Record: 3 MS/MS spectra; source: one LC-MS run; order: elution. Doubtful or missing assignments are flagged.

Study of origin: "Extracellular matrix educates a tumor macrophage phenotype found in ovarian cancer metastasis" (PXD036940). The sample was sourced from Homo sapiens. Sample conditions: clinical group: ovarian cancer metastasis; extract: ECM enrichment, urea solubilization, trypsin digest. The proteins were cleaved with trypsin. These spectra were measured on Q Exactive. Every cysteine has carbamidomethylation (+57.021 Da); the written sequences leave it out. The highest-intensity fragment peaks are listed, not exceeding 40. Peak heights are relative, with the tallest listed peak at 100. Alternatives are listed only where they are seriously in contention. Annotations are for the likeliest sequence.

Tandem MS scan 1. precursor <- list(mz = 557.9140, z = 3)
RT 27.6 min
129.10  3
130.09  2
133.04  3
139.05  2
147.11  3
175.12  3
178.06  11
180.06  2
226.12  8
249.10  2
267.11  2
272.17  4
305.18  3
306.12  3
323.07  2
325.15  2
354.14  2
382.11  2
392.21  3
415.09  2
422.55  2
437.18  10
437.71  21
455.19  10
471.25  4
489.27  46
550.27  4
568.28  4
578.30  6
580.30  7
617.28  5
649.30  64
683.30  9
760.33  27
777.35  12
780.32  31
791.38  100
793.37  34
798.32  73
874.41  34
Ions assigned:
ion	m/z
y1-H2O	129.10
y1-NH3	130.09
C(cam) immonium	133.04
y1	147.11
int(PQ)	226.12
y3	305.18
y6^2	325.15
b3	354.14
y4	392.21
b4-H2O	437.18
y8^2	437.71
b4	455.19
y5-H2O	471.25
y5	489.27
b5	568.28
y6	649.30
b6	683.30
y7-NH3	760.33
y7	777.35
b7-H2O	780.32
b7	798.32
y8	874.41
Rank 1: HSQ(deam)TIDDPQCPSGTK - 0.90
PTMs: deamidation on Q3 | Calculated monoisotopic mass: 1670.7206 Da

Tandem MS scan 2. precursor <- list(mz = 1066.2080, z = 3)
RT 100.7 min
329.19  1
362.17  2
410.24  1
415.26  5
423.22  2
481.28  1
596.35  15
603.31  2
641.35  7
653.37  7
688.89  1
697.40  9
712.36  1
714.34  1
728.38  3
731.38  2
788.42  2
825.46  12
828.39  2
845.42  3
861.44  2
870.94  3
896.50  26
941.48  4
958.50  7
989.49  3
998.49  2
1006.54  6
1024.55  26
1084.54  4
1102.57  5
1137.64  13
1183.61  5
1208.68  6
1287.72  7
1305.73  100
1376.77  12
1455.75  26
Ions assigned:
ion	m/z
y3	329.19
b3	362.17
int(PALQ)	410.24
int(PALQA)	481.28
y6	596.35
b5	603.31
y13^2	653.37
y14^2	688.89
y7	697.40
b6-NH3	714.34
b6	731.38
y8	825.46
b7-NH3	828.39
b7	845.42
y9	896.50
b8-NH3	941.48
b8	958.50
y20-H2O^2	989.49
y20^2	998.49
y10-H2O	1006.54
y10	1024.55
b10-H2O	1084.54
y11	1137.64
b11-H2O	1183.61
y12	1208.68
y13-H2O	1287.72
y13	1305.73
y14	1376.77
Rank 1: VFDLQQNLGSVN(deam)VSTGCAPALQAQTPGLGPR - 0.75; alternatively VFDLQQNLGSVNVSTGCAPALQAQTPGLGPR as its M+1 isotope - 0.15
The 1 Da shift has two readings: isotope or deamidation.

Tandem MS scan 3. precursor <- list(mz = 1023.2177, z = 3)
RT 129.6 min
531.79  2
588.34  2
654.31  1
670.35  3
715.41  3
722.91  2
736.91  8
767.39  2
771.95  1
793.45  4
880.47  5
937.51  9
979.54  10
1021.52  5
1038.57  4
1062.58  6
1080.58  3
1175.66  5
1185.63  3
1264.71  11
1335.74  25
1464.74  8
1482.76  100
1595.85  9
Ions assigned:
ion	m/z
b9-H2O^2	531.79
b10-H2O^2	588.34
b5	654.31
y6	670.35
b13^2	736.91
b6	767.39
b14^2	793.45
b7	880.47
y9	937.51
b8	979.54
y10	1038.57
b9-H2O	1062.58
b9	1080.58
b10-H2O	1175.66
y11	1185.63
b11	1264.71
b12	1335.74
y14-H2O	1464.74
y14	1482.76
y15	1595.85
Rank 1: (carb)-LLSHCLLVTLAAHLPAEFTPAVHASLDK - 0.35